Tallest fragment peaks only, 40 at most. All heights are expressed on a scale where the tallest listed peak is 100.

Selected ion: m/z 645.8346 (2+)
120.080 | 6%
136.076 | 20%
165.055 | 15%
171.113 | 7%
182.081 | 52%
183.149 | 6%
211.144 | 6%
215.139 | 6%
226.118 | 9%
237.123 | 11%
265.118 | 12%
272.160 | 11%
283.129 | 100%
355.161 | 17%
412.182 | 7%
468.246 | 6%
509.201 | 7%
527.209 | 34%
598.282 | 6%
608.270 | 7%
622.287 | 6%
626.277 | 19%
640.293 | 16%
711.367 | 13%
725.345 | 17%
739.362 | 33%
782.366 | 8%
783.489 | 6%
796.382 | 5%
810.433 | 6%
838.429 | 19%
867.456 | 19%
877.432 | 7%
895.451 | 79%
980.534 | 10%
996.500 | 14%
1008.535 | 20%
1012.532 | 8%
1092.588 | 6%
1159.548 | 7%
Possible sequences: {"LPQEGDVVGITY": "99%"}
Mods: none | Chemical formula: C58H91N13O20 | Monoisotopic mass: 1289.6503 Da | Intensity explained: 81% | Cleavages seen: 8 of 11 | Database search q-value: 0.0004 | Organism: Homo sapiens | Residues the ladder does not order: L1-P2, Q3-E4, G5-D6
Fragment ions:
| m/z | ion |
|---|---|
| 136.076 | imm(Y) |
| 171.113 | internal GI |
| 182.081 | y1 |
| 183.149 | a2 |
| 211.144 | b2 |
| 215.139 | internal IT |
| 226.118 | internal PQ |
| 265.118 | y2-H2O |
| 272.160 | internal GIT |
| 283.129 | y2 |
| 355.161 | internal PQE |
| 412.182 | internal PQEG |
| 468.246 | b4 |
| 527.209 | internal PQEGD |
| 622.287 | b6-H2O |
| 626.277 | internal PQEGDV |
| 640.293 | b6 |
| 711.367 | a7 |
| 739.362 | b7 |
| 810.433 | a8 |
| 838.429 | b8 |
| 867.456 | a9 |
| 895.451 | b9 |
| 980.534 | a10 |
| 1008.535 | b10 |

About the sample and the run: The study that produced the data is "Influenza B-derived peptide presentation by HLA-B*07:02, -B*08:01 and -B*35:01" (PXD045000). Source organism: Homo sapiens. Experimental condition: strain: C1R.B*35:01; material: B-lymphoblastoid cells; genotype: transfected with HLA-B*35:01; treatment: uninfected; extract: HLA class I peptides immunopurified with W6/32 antibody; fraction: pool 9. The peptides were measured without protease digestion. These spectra were measured on Q Exactive.